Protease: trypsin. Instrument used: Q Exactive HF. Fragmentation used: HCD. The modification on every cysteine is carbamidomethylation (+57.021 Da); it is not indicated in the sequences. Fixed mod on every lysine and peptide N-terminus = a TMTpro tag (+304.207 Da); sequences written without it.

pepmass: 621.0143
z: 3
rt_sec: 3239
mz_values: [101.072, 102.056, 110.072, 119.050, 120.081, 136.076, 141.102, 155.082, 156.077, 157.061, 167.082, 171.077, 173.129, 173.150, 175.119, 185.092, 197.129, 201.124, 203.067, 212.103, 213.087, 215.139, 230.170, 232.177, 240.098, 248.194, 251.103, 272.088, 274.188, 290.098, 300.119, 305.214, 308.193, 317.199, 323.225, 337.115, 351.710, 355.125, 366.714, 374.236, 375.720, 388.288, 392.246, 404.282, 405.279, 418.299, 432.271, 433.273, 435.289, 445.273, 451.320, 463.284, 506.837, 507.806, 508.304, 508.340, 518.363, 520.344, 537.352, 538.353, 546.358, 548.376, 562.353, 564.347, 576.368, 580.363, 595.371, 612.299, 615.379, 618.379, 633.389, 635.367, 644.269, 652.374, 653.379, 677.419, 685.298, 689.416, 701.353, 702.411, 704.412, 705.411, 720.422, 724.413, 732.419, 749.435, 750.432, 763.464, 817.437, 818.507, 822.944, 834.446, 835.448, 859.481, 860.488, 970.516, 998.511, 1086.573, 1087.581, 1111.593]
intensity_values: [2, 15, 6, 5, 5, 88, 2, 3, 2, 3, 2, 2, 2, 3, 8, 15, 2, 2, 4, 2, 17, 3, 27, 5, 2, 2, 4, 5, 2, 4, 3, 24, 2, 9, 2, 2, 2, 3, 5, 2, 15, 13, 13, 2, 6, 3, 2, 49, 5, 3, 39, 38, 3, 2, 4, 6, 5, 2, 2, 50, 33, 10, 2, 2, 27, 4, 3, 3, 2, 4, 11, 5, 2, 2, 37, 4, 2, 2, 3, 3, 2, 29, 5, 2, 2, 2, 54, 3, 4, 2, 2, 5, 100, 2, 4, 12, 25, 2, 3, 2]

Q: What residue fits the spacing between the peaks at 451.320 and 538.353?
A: The spacing comes out at 87.033. That corresponds to serine (S), residue mass 87.032.

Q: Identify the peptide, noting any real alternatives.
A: QISSDYIPDSK
Est. probability: 0.99

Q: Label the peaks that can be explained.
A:
101.07: imm Q
136.08: imm Y
173.13: int. IS-28
185.09: int. PD-28
201.12: int. IS
203.07: int. SD
213.09: int. PD
272.09: int. SSD-18
290.10: int. SSD
300.12: int. PDS
305.21: cleaved tag
366.71: y4-18^2+
375.72: y4^2+
405.28: a1
433.27: b1
451.32: y1
518.36: a2
520.34: y2-18
538.35: y2
546.36: b2
615.38: b3-18
633.39: b3
635.37: y3-18
653.38: y3
702.41: b4-18
720.42: b4
732.42: y4-18
750.43: y4
817.44: b5-18
835.45: b5
970.52: a6
998.51: b6
1111.59: b7

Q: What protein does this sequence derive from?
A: Nitrogen regulatory protein P-II homolog (GLB1, Q9ZST4), residues 63 to 73 (not unique: other genes encoding it, 1).